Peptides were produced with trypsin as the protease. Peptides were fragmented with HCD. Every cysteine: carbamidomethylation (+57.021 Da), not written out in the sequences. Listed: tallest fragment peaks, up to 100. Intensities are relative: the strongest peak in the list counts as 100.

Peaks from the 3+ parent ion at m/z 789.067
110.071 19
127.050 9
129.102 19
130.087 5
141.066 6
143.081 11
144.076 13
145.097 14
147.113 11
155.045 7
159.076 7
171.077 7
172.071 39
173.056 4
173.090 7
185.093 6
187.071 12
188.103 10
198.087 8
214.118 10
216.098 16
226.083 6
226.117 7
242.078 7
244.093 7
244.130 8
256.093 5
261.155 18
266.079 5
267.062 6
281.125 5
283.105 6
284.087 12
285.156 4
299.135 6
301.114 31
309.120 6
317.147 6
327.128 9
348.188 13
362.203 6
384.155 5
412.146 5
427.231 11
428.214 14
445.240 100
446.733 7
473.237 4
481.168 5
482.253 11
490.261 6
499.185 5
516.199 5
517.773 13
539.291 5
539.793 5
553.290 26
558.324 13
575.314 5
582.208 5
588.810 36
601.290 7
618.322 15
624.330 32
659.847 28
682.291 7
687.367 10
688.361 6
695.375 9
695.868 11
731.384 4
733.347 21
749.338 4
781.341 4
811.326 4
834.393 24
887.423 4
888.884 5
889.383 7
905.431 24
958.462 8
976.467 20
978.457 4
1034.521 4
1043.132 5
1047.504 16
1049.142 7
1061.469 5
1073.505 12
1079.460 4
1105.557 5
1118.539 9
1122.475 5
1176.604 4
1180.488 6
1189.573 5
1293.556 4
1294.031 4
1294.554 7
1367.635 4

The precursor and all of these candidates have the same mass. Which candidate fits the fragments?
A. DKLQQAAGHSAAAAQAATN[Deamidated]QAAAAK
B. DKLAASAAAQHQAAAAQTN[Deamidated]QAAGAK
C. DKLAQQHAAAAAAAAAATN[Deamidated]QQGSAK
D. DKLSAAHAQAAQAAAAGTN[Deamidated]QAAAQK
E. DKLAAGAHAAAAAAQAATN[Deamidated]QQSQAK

DKLAQQHAAAAAAAAAATN[Deamidated]QQGSAK, candidate C.

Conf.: fairly confident
Peak annotations: H immonium = 110.07, y1-H2O = 129.10, y1-NH3 = 130.09, y1 = 147.11, y4-NH3++ = 173.09, internal GSA-H2O = 198.09, internal AAA = 214.12, internal GSA = 216.10, b2-H2O = 226.12, b2 = 244.13, internal AAAA = 285.16, y4 = 362.20, b8++ = 446.73, y5-NH3 = 473.24, b9++ = 482.25, y5 = 490.26, b10++ = 517.77, b11++ = 553.29, b12++ = 588.81, y6-NH3 = 601.29, y6 = 618.32, b13++ = 624.33, b14++ = 659.85, y7 = 733.35, y8 = 834.39, y9-H2O = 887.42, y9 = 905.43, y10-H2O = 958.46, y10 = 976.47, y11 = 1047.50, y12 = 1118.54, b12 = 1176.60, y13 = 1189.57